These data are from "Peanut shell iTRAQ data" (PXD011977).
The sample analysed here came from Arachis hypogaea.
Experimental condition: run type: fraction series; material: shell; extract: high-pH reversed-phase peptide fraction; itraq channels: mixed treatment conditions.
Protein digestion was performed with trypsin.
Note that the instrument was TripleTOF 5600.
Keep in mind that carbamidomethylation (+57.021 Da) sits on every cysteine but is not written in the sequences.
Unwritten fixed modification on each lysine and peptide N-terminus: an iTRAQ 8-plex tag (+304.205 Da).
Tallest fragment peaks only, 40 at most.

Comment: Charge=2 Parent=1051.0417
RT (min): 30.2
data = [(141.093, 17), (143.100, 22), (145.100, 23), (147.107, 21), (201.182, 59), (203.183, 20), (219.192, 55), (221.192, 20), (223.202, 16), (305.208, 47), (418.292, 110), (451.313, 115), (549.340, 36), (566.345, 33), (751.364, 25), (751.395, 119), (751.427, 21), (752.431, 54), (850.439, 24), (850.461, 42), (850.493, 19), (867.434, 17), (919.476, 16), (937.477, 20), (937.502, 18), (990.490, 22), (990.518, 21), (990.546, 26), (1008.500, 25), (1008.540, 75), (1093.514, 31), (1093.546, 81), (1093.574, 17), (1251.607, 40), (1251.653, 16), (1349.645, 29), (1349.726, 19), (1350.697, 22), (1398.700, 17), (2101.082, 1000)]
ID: IMSDVSAPEDWDK, probability 0.99
Elemental formula: C78[13C]14H145N21[15N]2O30S
Theoretical neutral mass: 2100.0659 Da
Backbone bonds with an ion: 10 of 12
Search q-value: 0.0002
From protein: Uncharacterized protein (Ahy_B06g081017, A0A444YJY3)
Protein positions: 309-321
Measured neutral mass: 2100.069 Da
Peak identities: {"2101.082": "prec", "751.395": "b4", "451.313": "y1", "418.292": "b1", "1093.546": "y6", "1008.540": "b7", "752.431": "y3", "850.461": "b5", "1251.607": "y8", "549.340": "b2", "566.345": "y2", "1349.645": "b10", "850.439": "y4-NH3", "1350.697": "y9", "990.518": "b7-H2O", "937.502": "b6", "867.434": "y4", "919.476": "b6-H2O"}